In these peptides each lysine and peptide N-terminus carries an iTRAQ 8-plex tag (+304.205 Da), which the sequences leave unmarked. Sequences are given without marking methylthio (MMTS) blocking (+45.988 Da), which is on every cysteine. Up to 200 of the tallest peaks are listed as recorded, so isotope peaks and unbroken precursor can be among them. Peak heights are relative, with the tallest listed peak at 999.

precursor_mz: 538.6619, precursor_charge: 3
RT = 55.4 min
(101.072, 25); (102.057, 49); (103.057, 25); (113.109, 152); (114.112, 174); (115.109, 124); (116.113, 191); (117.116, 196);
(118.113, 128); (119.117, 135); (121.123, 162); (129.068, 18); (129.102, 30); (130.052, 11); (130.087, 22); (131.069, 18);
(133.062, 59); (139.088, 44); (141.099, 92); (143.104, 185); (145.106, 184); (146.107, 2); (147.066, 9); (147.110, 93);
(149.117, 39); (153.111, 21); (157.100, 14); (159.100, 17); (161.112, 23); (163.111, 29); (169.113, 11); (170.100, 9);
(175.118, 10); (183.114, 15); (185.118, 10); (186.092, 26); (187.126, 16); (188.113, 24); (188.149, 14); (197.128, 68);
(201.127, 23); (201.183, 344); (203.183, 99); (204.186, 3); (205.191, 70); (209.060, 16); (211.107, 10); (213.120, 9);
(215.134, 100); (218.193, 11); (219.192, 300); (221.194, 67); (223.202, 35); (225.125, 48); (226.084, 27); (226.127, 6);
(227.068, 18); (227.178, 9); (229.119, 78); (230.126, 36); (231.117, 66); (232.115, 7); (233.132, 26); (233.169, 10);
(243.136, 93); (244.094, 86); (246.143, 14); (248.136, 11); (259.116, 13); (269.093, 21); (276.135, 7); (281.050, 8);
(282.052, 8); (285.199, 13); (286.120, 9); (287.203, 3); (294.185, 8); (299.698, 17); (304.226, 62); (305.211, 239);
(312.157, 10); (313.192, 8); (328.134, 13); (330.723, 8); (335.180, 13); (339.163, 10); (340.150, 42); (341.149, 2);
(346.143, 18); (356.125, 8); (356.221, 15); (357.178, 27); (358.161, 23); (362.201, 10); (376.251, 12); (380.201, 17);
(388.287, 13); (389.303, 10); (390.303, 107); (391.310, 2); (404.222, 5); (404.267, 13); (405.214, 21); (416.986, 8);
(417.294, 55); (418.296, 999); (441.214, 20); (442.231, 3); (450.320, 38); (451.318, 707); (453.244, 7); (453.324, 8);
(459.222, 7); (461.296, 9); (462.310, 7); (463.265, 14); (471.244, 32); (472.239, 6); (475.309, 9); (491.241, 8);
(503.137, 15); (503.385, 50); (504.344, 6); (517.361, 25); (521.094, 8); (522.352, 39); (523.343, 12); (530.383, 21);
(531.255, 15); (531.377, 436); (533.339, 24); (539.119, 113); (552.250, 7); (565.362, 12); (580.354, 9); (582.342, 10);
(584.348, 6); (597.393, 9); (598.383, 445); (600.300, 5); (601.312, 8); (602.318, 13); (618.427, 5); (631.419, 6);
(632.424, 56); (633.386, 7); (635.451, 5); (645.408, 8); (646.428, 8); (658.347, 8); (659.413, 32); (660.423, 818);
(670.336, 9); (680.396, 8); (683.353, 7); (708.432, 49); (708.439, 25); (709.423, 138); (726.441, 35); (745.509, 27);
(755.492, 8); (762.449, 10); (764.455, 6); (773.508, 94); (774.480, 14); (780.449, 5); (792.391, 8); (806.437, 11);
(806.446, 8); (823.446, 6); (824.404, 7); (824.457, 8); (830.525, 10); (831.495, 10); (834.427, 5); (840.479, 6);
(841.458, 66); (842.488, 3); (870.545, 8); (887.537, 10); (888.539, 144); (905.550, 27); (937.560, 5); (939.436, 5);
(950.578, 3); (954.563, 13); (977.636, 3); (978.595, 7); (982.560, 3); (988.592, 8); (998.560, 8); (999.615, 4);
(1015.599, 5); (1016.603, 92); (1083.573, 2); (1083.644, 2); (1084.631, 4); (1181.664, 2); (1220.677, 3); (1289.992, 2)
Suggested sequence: ILELDQFK
Reliability: almost certain, 99%
Error: -0.7 ppm; Intensity explained: 61%; Cleavages seen: 7 of 7; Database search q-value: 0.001; Source protein: X-ray repair cross-complementing protein 6 (XRCC6, P12956); Position in protein: 116-123; Organism: Homo sapiens; Measured neutral mass: 1612.964 Da; Residues the ladder does not order: none
Peak identities: 418.296 [b(1)]; 660.423 [b(3)]; 451.318 [y(1)]; 598.383 [y(2)]; 531.377 [b(2)]; 305.211 [whole tag]; 117.116 [reporter]; 116.113 [reporter]; 114.112 [reporter]; 113.109 [reporter]; 888.539 [b(5)]; 709.423 [y(3)-17]; 119.117 [reporter]; 118.113 [reporter]; 115.109 [reporter]; 390.303 [a(1)]; 773.508 [b(4)]; 243.136 [internal LE]; 1016.603 [b(6)]; 244.094 [internal DQ]; 229.119 [internal LD]; 841.458 [y(4)]; 632.424 [a(3)]; 503.385 [a(2)]; 708.432 [y(3)-18]; 225.125 [internal LE-18]; 340.150 [internal ELD-18]; 726.441 [y(3)]; 471.244 [internal LELD]; 357.178 [internal LDQ]; 745.509 [a(4)]; 101.072 [Q immonium]; 358.161 [internal ELD]; 299.698 [y(2)^2]; 954.563 [y(5)]; 824.457 [y(4)-17]; 988.592 [a(6)]; 755.492 [b(4)-18]; 276.135 [internal QF]; 226.127 [internal LE-18 M+1]; 823.446 [y(4)-18]; 391.310 [a(1) M+1]

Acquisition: The sample originates from Homo sapiens. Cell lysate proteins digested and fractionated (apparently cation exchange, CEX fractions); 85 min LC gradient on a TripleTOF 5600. Proteolytic enzyme: trypsin. Spectra were acquired on TripleTOF 5600.